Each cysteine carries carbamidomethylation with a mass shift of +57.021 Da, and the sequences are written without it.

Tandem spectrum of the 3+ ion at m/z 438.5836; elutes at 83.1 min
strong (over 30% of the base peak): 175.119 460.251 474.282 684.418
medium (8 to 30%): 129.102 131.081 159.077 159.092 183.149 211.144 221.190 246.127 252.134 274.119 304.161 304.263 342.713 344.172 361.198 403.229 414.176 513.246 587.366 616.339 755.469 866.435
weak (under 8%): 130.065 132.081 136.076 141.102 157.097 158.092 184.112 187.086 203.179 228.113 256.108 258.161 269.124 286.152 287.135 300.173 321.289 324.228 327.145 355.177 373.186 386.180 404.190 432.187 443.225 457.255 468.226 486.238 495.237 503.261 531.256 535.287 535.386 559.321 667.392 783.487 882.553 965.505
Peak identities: 131.081 (a2), 158.092 (y1-NH3), 159.077 (b2), 159.092 (Imm-W), 175.119 (y1), 183.149 (internal PL-CO), 211.144 (internal PL), 246.127 (internal SW-CO), 256.108 (internal SW-H2O), 258.161 (internal WV-CO), 274.119 (internal SW), 286.152 (internal WV), 300.173 (internal LW), 324.228 (internal PLL), 342.713 (y5++), 344.172 (y2-NH3), 355.177 (internal SWV-H2O), 361.198 (y2), 373.186 (internal SWV), 404.190 (a4), 414.176 (b4-H2O), 432.187 (b4), 457.255 (y3-NH3), 474.282 (y3), 503.261 (a5), 513.246 (b5-H2O), 531.256 (b5), 587.366 (y4), 667.392 (y5-NH3), 684.418 (y5), 783.487 (y6), 882.553 (y7)
Sequence: SASWVVPLLWR (almost certain)
Elemental formula: C64H96N16O14
Calculated monoisotopic mass: 1312.7292 Da
Explained intensity: 59%

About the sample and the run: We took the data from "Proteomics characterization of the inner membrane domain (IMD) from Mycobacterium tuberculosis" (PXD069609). Organism: Mycobacterium tuberculosis TBR27. Experimental condition: material: inner membrane domain fraction; medium: Middlebrook 7H9 with OADC. Enzyme used for proteolysis: trypsin. The measurements were made on Q Exactive.